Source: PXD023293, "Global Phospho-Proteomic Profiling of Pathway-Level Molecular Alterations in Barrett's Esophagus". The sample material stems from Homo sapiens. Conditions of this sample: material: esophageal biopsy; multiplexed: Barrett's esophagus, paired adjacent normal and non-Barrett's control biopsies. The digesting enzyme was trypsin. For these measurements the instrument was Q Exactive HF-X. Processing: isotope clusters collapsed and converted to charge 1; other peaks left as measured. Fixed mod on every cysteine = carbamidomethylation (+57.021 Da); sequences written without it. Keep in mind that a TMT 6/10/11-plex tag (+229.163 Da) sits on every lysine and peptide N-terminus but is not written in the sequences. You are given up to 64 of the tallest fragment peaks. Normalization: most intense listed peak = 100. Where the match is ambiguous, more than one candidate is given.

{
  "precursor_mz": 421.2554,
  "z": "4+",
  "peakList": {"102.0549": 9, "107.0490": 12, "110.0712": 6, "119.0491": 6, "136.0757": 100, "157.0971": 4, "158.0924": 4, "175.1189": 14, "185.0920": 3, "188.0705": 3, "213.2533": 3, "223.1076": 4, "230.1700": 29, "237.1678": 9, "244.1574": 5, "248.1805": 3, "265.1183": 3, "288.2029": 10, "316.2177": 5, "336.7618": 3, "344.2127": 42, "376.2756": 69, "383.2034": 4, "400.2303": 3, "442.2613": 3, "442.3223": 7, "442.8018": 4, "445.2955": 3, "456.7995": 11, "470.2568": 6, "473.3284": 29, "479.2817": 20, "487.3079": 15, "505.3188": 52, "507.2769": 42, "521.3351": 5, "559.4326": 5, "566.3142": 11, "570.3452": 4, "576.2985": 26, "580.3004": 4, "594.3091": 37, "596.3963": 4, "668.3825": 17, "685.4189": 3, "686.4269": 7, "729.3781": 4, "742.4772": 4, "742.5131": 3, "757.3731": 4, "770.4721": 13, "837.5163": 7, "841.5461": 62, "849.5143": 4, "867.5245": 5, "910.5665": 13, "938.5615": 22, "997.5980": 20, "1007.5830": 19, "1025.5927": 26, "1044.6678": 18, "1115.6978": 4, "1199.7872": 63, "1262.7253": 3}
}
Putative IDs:
#1 RLPSSPASPSPK, 99%
Formula: C69[13C]8H130N18[15N]2O21 | Precursor mass error: -0.2 ppm | Share of listed intensity explained: 27% | Bonds covered: 6 of 11 | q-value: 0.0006 | Protein match: Band 4.1-like protein 1 (EPB41L1, Q9H4G0) | Order not shown by the fragments: R1-S5, P9-S10
Interpreted peaks: 230.17 -> whole tag | 237.17 -> y2(2+) | 376.28 -> y1 | 473.33 -> y2 | 742.48 -> a5 | 770.47 -> b5 | 849.51 -> b6-H2O | 867.52 -> b6 | 910.57 -> a7 | 938.56 -> b7 | 997.60 -> a8 | 1007.58 -> b8-H2O | 1025.59 -> b8